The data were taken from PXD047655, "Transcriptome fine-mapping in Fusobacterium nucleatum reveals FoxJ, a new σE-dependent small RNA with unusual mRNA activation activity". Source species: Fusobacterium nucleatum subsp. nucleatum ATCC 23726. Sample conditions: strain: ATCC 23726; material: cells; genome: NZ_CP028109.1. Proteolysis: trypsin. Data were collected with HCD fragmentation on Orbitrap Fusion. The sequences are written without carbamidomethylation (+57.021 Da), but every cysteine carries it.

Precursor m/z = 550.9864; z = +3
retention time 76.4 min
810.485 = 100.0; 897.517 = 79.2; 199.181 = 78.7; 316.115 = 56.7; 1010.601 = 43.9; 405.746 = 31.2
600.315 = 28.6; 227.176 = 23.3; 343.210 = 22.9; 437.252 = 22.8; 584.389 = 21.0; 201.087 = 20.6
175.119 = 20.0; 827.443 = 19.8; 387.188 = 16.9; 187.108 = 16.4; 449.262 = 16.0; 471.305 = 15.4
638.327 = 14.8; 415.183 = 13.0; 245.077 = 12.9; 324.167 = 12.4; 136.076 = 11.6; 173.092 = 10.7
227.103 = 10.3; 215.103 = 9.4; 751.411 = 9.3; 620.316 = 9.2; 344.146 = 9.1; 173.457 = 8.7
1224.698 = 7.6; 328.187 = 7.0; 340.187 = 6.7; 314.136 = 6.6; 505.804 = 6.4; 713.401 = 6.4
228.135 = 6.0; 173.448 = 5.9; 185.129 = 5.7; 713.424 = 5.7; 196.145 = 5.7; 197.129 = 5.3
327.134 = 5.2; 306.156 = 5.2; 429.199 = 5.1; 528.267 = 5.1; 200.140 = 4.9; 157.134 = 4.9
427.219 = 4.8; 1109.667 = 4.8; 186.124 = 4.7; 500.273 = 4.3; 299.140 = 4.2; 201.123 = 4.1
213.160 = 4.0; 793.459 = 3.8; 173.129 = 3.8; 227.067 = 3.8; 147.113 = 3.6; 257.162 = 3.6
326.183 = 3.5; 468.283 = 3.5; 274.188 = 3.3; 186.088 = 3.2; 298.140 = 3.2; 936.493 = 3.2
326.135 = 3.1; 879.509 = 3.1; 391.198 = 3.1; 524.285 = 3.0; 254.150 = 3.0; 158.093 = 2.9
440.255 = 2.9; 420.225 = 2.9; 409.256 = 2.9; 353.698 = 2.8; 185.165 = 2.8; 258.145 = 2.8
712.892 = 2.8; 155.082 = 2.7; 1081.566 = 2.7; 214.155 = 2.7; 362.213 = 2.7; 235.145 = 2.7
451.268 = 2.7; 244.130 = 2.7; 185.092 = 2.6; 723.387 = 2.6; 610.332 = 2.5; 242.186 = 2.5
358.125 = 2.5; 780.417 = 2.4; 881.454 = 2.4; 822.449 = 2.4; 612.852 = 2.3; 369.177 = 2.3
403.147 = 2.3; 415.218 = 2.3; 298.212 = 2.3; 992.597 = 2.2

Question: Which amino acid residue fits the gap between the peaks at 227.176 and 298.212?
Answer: The gap amounts to 71.036; the matching residue is alanine (A) at residue mass 71.037.

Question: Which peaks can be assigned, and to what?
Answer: {"175.119": "y1", "343.210": "y3", "471.305": "y4", "584.389": "y5", "810.485": "y7", "405.746": "y7++", "897.517": "y8", "449.262": "y8++", "1010.601": "y9", "505.804": "y9++", "1109.667": "y10", "1224.698": "y11", "612.852": "y11++", "712.892": "y13++", "227.176": "b2", "298.212": "b3", "158.093": "y1-NH3", "326.183": "y3-NH3", "793.459": "y7-NH3", "879.509": "y8-H2O", "440.255": "y8-H2O++", "992.597": "y9-H2O", "199.181": "a2", "157.134": "int(IA-CO)", "173.092": "int(AE-CO)", "173.129": "int(LS-CO)", "185.092": "int(SP)", "185.129": "int(IA)", "185.165": "int(VL-CO)", "201.087": "int(AE)", "201.123": "int(LS)", "213.160": "int(VL)", "215.103": "int(DV)", "227.067": "int(ED-H2O)", "227.103": "int(PE)", "242.186": "int(IK)", "245.077": "int(ED)", "314.136": "int(SPE)", "316.115": "int(AED)", "326.135": "int(EDV-H2O)", "328.187": "int(DVL)", "340.187": "int(PEI)", "344.146": "int(EDV)", "415.183": "int(AEDV)", "415.218": "int(DVLS)", "427.219": "int(LSPE)", "429.199": "int(IAED)", "468.283": "int(PEIK)"}

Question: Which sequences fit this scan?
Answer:
1. IIAEDVLSPEIKPAR | 99%
Probable second peptide in the scan: VSHISNIANIYYVR, 3+, precursor 550.30. Ions: b2 187.108, y2 274.188, b3 324.167, b4 437.252, b5 524.285, y4 600.315, b6 638.327, y5 713.401, b7 751.411, b8 822.449, y6 827.443, b9 936.493